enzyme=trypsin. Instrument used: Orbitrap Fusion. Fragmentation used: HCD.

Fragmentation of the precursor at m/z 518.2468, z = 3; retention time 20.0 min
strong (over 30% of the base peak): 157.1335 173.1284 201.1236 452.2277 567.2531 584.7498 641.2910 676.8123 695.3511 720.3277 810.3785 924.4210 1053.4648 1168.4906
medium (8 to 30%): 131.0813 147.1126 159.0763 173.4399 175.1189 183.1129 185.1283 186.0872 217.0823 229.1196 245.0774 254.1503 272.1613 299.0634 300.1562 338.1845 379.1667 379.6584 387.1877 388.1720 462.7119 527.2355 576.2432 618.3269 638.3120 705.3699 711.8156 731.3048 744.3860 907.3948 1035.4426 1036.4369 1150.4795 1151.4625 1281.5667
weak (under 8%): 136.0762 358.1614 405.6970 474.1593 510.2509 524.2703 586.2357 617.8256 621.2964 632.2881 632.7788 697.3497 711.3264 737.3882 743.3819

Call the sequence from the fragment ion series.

With a charge of 3+, the precursor at m/z 518.2468 amounts to 1551.719 Da as a neutral molecule.

y series read C-terminus first; origin at water plus a proton (19.018):
y1 175.1189: +156.1011 = R
y2 338.1845: +163.0656 = Y
y3 452.2277: +114.0432 = N
y4 567.2531: +115.0254 = D
y5 695.3511: +128.0980 = K
y6 810.3785: +115.0274 = D
y7 924.4210: +114.0425 = N
y8 1053.4648: +129.0438 = E
y9 1168.4906: +115.0258 = D
y10 1281.5667: +113.0761 = L/I
Beyond the last y ion, up to the whole peptide (MH+): 271.16 = a gap, left open

Take a proton (1.007) as the start and read the b series from the N-terminus:
b2 201.1236: +200.1163 = a gap that fits L/I + S, or T + V (order open)
b3 272.1613: +71.0377 = A

Combined: <200.1163>ALDENDKDNYR. These steps give only the mass of each gap. L stands for leucine or isoleucine, which have the same mass.

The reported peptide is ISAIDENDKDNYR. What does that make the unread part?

The gap of 200.1163 is IS, calculated 200.116.
Calculated mass 1551.717 Da; observed 1551.719 Da.

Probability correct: 99%
Assignments: y1 at 175.1189; y2 at 338.1845; y3 at 452.2277; y4 at 567.2531; y5 at 695.3511; y6 at 810.3785; y6++ at 405.6970; y7 at 924.4210; y7++ at 462.7119; y8 at 1053.4648; y8++ at 527.2355; y9 at 1168.4906; y9++ at 584.7498; y10 at 1281.5667; y10++ at 641.2910; y11++ at 676.8123; y12++ at 720.3277; b2 at 201.1236; b3 at 272.1613; y7-NH3 at 907.3948; y8-NH3 at 1036.4369; y9-H2O at 1150.4795; y9-NH3 at 1151.4625; y10-H2O++ at 632.2881; y10-NH3++ at 632.7788; y12-H2O++ at 711.3264; y12-NH3++ at 711.8156; b2-H2O at 183.1129; b3-H2O at 254.1503; a2 at 173.1284; internal SA-CO at 131.0813; internal AI-CO at 157.1335; internal SA at 159.0763; internal AI at 185.1283; internal DE-CO at 217.0823; internal ID at 229.1196; internal DE at 245.0774; internal AID at 300.1562; internal IDE at 358.1614; internal SAID at 387.1877; imm Y at 136.0762